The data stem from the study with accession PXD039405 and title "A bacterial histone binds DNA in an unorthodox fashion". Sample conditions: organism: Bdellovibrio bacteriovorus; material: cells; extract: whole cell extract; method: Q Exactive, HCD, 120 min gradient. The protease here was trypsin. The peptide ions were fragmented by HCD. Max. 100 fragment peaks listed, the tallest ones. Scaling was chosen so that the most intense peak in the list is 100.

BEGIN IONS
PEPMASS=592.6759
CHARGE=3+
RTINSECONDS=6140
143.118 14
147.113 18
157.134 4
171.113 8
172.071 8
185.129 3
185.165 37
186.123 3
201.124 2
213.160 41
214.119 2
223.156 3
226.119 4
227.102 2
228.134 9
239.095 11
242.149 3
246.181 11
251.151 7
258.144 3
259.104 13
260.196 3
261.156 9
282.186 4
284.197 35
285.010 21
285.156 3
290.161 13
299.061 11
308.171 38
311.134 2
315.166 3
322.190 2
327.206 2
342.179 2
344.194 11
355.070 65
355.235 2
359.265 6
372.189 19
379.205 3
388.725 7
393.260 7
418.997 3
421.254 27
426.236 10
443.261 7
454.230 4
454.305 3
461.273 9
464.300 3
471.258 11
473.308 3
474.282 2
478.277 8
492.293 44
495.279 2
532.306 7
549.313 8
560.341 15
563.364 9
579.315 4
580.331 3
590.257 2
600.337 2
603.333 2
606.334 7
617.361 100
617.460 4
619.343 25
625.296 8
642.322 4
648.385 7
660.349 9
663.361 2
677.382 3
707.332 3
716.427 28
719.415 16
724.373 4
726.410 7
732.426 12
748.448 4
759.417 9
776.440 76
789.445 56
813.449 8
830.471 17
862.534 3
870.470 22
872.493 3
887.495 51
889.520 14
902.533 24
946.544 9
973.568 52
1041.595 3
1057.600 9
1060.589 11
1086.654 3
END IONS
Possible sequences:
#1 GLHIAVQGLGNVGSNLVK, weak, 50%
#2 GIHIAVQGLGNVGSNLVK, weak, 50%
The sequence fits with Ile and with Leu.
Peak assignments (top candidate): a2 143.118, y1 147.113, int IA-CO 157.134, b2 171.113, int GN 172.071, int IA 185.129, int NV-CO 186.123, int NV 214.119, int LH-CO 223.156, int VQ 228.134, y2 246.181, int LH 251.151, int GSN 259.104, int VQG 285.156, b3-H2O 290.161, b3 308.171, int SNL 315.166, int HIA 322.190, int GLGN 342.179, y3 359.265, int GSNL 372.189, b8++ 388.725, a4 393.260, b4 421.254, a5 464.300, y4 473.308, b5-H2O 474.282, b5 492.293, y5 560.341, b12++ 580.331, y6-NH3 600.337, y6 617.361, y7 716.427, b7 719.415, y15-NH3++ 726.410, a8 748.448, b8-NH3 759.417, b8 776.440, y8-NH3 813.449, y8 830.471, y9-NH3 870.470, b9-NH3 872.493, y9 887.495, b9 889.520, b10 946.544, y11 1057.600, b11 1060.589
Probably mixed in: VLALGISASLNK (2+, m/z 593.36): b2 213.160, y2 261.156, b3 284.197, b5 454.305, y4 461.273, y5 532.306, y6 619.343, y7 732.426, y8 789.445, y9 902.533, y10 973.568, y11 1086.654